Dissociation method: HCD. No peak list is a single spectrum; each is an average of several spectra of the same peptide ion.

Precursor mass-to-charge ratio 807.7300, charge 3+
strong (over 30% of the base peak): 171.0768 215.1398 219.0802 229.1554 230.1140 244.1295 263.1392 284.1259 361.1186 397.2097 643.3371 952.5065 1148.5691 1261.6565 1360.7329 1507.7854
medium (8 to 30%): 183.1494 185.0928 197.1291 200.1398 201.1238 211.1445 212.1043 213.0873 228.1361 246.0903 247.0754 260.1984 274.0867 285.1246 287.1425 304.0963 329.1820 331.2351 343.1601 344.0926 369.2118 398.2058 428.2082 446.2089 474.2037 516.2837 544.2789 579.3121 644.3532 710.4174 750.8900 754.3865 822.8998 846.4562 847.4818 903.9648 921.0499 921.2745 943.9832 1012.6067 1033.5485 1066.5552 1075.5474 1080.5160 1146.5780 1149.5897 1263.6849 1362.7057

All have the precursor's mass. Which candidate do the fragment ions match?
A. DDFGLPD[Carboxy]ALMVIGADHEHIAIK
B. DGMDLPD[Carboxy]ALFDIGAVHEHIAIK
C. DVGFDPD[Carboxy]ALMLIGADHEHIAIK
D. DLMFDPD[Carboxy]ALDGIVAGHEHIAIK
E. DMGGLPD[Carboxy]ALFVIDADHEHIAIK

Option: E; peptide: DMGGLPD[Carboxy]ALFVIDADHEHIAIK. b and y ions that find a matching peak: 5 for A, 5 for B, 6 for C, 4 for D and 15 for E.

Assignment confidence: 99%
Assignments: 260.1984 y2; 331.2351 y3; 710.4174 y6; 847.4818 y7; 1033.5485 y9; 1148.5691 y10; 1261.6565 y11; 1360.7329 y12; 1507.7854 y13; 754.3865 y13++; 846.4562 y15++; 247.0754 b2; 304.0963 b3; 361.1186 b4; 474.2037 b5; 219.0802 a2; 446.2089 a5; 228.1361 int GGL; 246.0903 int MGG; 1149.5897 y10 13C